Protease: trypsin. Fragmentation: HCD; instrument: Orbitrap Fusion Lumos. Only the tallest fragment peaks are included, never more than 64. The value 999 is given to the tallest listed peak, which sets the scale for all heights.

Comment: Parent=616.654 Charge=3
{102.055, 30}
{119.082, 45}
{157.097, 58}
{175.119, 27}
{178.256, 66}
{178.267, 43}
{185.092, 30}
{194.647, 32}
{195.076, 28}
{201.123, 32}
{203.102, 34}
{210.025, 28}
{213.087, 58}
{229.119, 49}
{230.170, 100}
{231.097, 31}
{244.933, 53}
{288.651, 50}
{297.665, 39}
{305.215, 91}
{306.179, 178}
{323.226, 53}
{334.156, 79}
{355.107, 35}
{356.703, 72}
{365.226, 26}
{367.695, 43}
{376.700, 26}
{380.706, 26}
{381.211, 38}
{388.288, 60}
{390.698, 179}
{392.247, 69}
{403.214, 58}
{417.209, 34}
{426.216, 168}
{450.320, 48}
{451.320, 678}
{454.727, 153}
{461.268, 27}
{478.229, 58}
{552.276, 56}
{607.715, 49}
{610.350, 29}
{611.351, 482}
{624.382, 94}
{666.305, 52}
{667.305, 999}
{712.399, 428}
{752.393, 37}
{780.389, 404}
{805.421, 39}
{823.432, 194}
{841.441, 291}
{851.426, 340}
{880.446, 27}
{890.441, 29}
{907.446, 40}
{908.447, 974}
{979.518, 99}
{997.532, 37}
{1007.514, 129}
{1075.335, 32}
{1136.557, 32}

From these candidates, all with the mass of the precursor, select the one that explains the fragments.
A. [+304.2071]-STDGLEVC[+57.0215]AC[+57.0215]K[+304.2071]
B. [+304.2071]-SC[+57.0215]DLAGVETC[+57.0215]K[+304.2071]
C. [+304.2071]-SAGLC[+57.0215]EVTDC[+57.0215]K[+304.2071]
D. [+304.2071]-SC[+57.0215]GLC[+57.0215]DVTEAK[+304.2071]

B: [+304.2071]-SC[+57.0215]DLAGVETC[+57.0215]K[+304.2071]. The matched b and y ions number 4 for A, 15 for B, 4 for C and 3 for D.

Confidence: confident, 99%
Explained peaks: E immonium 102.06, int(GV) 157.10, int(DL-CO) 201.12, int(ET-CO) 203.10, int(ET-H2O) 213.09, int(DL) 229.12, int(ET) 231.10, y2-NH3 2+ 297.67, whole tag 305.22, y2 2+ 306.18, y3 2+ 356.70, b1 392.25, y1 451.32, b2 552.28, y2 611.35, b3 667.31, y3 712.40, a4 752.39, b4 780.39, y4-H2O 823.43, y4 841.44, b5 851.43, a6 880.45, b6-H2O 890.44, b6 908.45, y6-H2O 979.52, y6 997.53, b7 1007.51, b8 1136.56